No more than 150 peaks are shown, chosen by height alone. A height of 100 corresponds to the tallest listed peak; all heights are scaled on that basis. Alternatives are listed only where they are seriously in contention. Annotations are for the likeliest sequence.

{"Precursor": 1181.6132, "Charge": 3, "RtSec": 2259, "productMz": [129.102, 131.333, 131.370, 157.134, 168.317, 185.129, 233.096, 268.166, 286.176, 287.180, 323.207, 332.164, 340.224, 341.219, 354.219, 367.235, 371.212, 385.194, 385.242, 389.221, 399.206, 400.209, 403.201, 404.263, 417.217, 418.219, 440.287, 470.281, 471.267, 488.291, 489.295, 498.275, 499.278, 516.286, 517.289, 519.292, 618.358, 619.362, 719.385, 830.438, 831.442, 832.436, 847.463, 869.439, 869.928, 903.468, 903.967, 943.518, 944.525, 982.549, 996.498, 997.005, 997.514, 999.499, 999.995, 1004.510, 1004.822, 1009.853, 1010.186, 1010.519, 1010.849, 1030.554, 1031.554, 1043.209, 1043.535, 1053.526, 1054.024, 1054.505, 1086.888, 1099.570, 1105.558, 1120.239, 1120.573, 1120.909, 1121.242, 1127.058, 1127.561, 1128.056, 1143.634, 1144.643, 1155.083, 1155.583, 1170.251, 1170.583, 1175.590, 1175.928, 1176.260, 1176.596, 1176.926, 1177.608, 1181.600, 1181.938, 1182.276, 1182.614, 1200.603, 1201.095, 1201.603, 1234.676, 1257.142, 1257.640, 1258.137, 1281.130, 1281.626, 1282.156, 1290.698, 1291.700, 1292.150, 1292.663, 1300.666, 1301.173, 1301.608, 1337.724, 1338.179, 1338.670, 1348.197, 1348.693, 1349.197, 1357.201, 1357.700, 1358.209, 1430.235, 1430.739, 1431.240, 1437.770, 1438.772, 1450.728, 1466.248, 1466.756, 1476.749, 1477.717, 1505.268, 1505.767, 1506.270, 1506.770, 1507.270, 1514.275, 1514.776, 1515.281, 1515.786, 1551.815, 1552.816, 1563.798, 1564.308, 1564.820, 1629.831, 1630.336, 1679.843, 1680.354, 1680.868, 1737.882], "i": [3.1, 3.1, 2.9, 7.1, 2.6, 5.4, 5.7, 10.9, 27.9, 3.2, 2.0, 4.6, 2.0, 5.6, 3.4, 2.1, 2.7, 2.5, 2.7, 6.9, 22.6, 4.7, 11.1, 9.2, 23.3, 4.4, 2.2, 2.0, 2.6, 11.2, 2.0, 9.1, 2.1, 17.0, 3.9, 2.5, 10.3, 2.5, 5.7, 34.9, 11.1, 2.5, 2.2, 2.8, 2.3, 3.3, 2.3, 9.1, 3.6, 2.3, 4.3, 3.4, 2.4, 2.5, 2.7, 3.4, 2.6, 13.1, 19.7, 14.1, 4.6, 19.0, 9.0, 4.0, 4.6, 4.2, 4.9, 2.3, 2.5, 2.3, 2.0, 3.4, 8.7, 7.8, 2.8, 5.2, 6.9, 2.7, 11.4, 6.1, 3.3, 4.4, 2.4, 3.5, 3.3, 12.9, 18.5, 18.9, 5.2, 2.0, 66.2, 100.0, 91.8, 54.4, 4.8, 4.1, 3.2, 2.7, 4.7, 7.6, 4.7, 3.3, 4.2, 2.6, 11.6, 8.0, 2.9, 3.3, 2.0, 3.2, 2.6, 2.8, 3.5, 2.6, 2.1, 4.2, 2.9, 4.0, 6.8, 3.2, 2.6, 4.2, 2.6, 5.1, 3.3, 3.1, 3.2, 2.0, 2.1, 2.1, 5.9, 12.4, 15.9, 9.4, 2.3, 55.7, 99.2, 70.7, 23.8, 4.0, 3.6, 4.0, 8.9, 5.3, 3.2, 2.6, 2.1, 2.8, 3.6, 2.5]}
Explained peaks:
129.102  y1-H2O
157.134  a2
185.129  b2
233.096  internal-TM
268.166  b3-H2O
286.176  b3
287.180  b3 iso1
332.164  internal-TMV
389.221  a4
399.206  b4-H2O
400.209  b4-H2O iso1
404.263  y3
417.217  b4
418.219  b4 iso1
488.291  a5
489.295  a5 iso1
498.275  b5-H2O
499.278  b5-H2O iso1
516.286  b5
517.289  b5 iso1
519.292  y4
618.358  y5
619.362  y5 iso1
719.385  y12++
830.438  y7
831.442  y7 iso1
869.439  y14++
903.468  b17++
903.967  b17++ iso1
943.518  y8
944.525  y8 iso1
996.498  b18++
997.005  b18++ iso1
997.514  b18++ iso2
1030.554  y9
1031.554  y9 iso1
1053.526  b19++
1054.024  b19++ iso1
1120.239  y29+++
1120.573  y29+++ iso1
1120.909  y29+++ iso2
1121.242  y29+++ iso3
1127.058  b20++
1127.561  b20++ iso1
1128.056  b20++ iso2
1143.634  y10
1144.643  y10 iso1
1155.083  y19++
1155.583  y19++ iso1
1175.590  prec-H2O+++
1175.928  prec-NH3+++
1176.260  prec-NH3+++ iso1
1176.596  prec-NH3+++ iso2
1176.926  prec-NH3+++ iso3
1200.603  b21++
1201.095  b21++ iso1
1201.603  b21++ iso2
1234.676  b12
1257.142  b22++
1257.640  b22++ iso1
1258.137  b22++ iso2
1281.130  y21++
1281.626  y21++ iso1
1290.698  y11
1291.700  y11 iso1
1292.150  b23-NH3++
1292.663  b23-NH3++ iso1
1300.666  b23++
1301.173  b23++ iso1
1348.197  b24-H2O++
1348.693  b24-NH3++
1349.197  b24-NH3++ iso1
1357.201  b24++
1357.700  b24++ iso1
1358.209  b24++ iso2
1430.235  y24++
1430.739  y24++ iso1
1431.240  y24++ iso2
1437.770  y12
1438.772  y12 iso1
1505.268  y26-H2O++
1505.767  y26-NH3++
1506.270  y26-NH3++ iso1
1506.770  y26-NH3++ iso2
1507.270  y26-NH3++ iso3
1514.275  y26++
1514.776  y26++ iso1
1515.281  y26++ iso2
1515.786  y26++ iso3
1551.815  y13
1552.816  y13 iso1
1563.798  y27++
1564.308  y27++ iso1
1564.820  y27++ iso2
1679.843  y29++
1680.354  y29++ iso1
1680.868  y29++ iso2
1737.882  y14
Putative peptide: ALTMVPAGKIHDKEEANWNFFLSLPDVDRTK
Probability correct: 99%
Modified residues: none
Molecular formula: C160H248N42O47S
Calculated monoisotopic mass: 3541.8028 Da
Bonds covered: 18 of 30
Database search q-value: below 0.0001
From protein: Pyruvate flavodoxin/ferredoxin oxidoreductase domain protein (Amuc_0799, B2UQ98)
Protein positions: 780-810
Organism: Akkermansia muciniphila

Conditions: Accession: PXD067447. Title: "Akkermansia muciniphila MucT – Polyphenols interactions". Derived from Akkermansia muciniphila ATCC BAA-835. Recorded for this sample: strain: MucT (ATCC BAA-835); material: cells; medium: basal medium; treatment: vehicle control; time: 21 h. The peptides result from digestion with trypsin. Which instrument and fragmentation? Orbitrap Exploris 480 and HCD.